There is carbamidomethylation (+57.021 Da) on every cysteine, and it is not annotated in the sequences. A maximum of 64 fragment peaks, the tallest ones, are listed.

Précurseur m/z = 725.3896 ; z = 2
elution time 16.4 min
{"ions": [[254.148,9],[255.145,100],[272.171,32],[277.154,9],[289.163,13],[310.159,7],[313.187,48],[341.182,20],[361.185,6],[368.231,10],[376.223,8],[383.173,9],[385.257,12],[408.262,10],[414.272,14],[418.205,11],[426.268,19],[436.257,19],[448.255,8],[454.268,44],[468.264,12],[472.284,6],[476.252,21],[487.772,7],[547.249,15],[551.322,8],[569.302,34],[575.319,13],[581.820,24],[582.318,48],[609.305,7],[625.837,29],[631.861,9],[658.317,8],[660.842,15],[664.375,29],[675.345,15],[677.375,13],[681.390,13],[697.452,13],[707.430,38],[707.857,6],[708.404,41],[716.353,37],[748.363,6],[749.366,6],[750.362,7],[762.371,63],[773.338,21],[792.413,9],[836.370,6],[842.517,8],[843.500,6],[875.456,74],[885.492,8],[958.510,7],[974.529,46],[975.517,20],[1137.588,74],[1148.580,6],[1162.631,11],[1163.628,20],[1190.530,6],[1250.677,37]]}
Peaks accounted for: 289.16 (y3); 418.21 (y4); 547.25 (y5); 675.35 (y6); 762.37 (y7); 875.46 (y8); 974.53 (y9); 487.77 (y9++); 1137.59 (y10); 569.30 (y10++); 1250.68 (y11); 625.84 (y11++); 313.19 (b3); 476.25 (b4); 575.32 (b5); 658.32 (y6-NH3); 448.26 (a4); 376.22 (int. IYV)
Potential peptides:
1. AQIYVLSKEEGGR (confidence 0.99)
Mods: none | Precursor mass error: +1.6 ppm | Residues the ladder does not order: A1-Q2, G11-R13

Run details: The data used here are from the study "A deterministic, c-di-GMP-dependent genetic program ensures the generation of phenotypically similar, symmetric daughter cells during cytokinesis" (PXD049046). The sample derives from Myxococcus xanthus. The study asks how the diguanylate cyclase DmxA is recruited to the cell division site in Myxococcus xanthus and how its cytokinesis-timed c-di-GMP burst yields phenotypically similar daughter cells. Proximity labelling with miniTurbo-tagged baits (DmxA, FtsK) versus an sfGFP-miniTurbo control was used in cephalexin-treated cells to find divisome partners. Sample conditions: material: cells; treatment: biotin 100 µM and cephalexin 35 µg/ml; time: 4 h; medium: 1% CTT liquid medium; extract: streptavidin enrichment of biotinylated proteins, on-bead tryptic digest. The proteins were cleaved with trypsin. Mass spectrometer Orbitrap Exploris 480, fragmentation HCD.